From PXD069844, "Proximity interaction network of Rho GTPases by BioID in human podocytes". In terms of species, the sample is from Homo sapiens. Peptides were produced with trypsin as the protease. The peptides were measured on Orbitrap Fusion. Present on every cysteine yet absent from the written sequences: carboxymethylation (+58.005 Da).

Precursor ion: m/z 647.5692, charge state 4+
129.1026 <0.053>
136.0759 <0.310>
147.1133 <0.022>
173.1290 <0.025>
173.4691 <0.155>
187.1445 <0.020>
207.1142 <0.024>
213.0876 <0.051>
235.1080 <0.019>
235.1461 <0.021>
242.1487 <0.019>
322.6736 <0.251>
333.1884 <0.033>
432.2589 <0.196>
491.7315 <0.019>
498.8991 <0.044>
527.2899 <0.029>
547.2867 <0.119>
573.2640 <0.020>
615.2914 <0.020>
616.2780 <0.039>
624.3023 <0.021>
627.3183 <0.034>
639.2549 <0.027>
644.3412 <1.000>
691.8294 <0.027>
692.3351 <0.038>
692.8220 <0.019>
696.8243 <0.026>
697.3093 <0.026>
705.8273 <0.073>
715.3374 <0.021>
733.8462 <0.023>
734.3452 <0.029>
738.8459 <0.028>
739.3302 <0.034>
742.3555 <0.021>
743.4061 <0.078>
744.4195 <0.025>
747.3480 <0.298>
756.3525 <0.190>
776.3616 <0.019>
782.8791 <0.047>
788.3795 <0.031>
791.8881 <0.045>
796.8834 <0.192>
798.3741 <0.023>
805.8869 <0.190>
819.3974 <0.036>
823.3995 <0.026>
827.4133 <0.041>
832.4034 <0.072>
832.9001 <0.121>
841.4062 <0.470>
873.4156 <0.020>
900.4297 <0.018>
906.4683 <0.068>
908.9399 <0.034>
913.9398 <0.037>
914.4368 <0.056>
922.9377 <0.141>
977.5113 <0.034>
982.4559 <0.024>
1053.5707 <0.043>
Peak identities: {"y3+ +TGR": 333.19, "y4+ +V": 432.26, "y5+ +D": 547.29, "y6+ +P": 644.34, "y6++": 322.67, "y7+ +V": 743.41, "y8+ +Y": 906.47, "y9+ +A": 977.51, "b12++": 705.83, "b13++ +T": 756.35, "b14++ +V": 805.89, "b15++ +A": 841.41, "b16++ +Y": 922.94, "y6-NH3+": 627.32, "b11-H2O++": 615.29, "b12-H2O++": 696.82, "b12-NH3++": 697.31, "b13-H2O++": 747.35, "b14-H2O++": 796.88, "b15-H2O++": 832.40, "b16-H2O++": 913.94, "int. AY-CO": 207.11, "int. PD": 213.09, "int. AY": 235.11, "Y immonium": 136.08, "b15-H2O++ isotope": 832.90, "b16-H2O++ isotope": 914.44}
Best candidate: KTHIQDNHDGTYTVAYVPDVTGR - 90%
Modifications: none; Monoisotopic mass: 2586.2463 Da; Precursor error: +0.5 ppm; Matched intensity: 78%; Cleavages seen: 9 of 22; Source protein: Filamin-A (FLNA, P21333); Protein positions: 1593-1615; Observed mass: 2586.248 Da; Order not fixed by the main ion series: K1-Y12, T21-R23